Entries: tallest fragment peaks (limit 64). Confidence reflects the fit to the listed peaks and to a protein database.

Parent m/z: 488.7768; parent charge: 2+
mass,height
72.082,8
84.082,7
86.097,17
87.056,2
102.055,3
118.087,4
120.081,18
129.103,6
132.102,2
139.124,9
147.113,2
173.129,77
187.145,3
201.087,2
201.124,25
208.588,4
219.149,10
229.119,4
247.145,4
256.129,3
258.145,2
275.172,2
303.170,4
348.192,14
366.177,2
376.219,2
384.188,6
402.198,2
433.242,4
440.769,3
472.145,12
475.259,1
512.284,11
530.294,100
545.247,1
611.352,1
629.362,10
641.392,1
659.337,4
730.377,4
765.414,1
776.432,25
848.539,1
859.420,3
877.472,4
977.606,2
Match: SIFVPGTQK (99%)
Modifications: none
Formula: C45H73N11O13
Mass error: +0.1 ppm
Measured neutral mass: 975.539 Da
Order not fixed by the main ion series: S1-I2
Fragment matches: 147.113 is y1, 275.172 is y2, 376.219 is y3, 433.242 is y4, 530.294 is y5, 629.362 is y6, 776.432 is y7, 201.124 is b2, 348.192 is b3, 129.103 is y1-H2O, 258.145 is y2-NH3, 512.284 is y5-H2O, 611.352 is y6-H2O, 173.129 is a2, 219.149 is FV-CO internal, 247.145 is FV internal, 256.129 is PGT internal, 384.188 is PGTQ internal, 72.082 is immonium V, 84.082 is immonium K-NH3, 86.097 is immonium L/I, 120.081 is immonium F

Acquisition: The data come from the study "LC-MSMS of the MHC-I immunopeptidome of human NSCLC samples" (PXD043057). The sample comes from Homo sapiens. The peptides were measured without protease digestion. MS/MS acquired on orbitrap.